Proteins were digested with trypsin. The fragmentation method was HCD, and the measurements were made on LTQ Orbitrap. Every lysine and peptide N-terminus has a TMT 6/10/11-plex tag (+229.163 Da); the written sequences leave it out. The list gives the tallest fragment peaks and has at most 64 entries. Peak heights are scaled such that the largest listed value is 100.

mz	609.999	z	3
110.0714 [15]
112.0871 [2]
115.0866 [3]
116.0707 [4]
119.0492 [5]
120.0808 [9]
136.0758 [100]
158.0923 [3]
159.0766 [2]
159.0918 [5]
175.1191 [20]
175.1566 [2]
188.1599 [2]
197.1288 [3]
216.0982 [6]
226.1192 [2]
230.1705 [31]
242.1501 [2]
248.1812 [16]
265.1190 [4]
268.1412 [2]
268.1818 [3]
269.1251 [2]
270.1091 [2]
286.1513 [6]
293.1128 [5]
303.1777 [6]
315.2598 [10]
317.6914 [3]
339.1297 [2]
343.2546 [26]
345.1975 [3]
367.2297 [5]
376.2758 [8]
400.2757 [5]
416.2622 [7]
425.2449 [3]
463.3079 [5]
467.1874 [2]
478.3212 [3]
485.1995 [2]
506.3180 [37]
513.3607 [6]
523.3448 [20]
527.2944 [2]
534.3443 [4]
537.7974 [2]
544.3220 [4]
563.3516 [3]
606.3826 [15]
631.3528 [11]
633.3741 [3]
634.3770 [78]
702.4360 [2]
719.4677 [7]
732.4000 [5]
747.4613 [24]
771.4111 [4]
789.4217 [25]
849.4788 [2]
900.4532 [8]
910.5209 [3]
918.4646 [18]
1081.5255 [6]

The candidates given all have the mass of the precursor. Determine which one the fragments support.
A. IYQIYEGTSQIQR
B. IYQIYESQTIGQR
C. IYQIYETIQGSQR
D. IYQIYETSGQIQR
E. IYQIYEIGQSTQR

Option A, IYQIYEGTSQIQR. b and y ions matched to peaks: 14 for A, 10 for B, 10 for C, 12 for D and 10 for E.

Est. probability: 99%
Fragment ions: 175.12 (y1); 303.18 (y2); 416.26 (y3); 544.32 (y4); 631.35 (y5); 732.40 (y6); 789.42 (y7); 918.46 (y8); 1081.53 (y9); 343.25 (b1); 506.32 (b2); 634.38 (b3); 747.46 (b4); 910.52 (b5); 158.09 (y1-17); 286.15 (y2-17); 527.29 (y4-17); 771.41 (y7-18); 900.45 (y8-18); 315.26 (a1); 478.32 (a2); 606.38 (a3); 719.47 (a4); 159.08 (GT internal); 216.10 (SQ internal); 242.15 (QI internal); 265.12 (YE-28 internal); 293.11 (YE internal); 112.09 (immonium R-17); 136.08 (immonium Y); 230.17 (intact tag)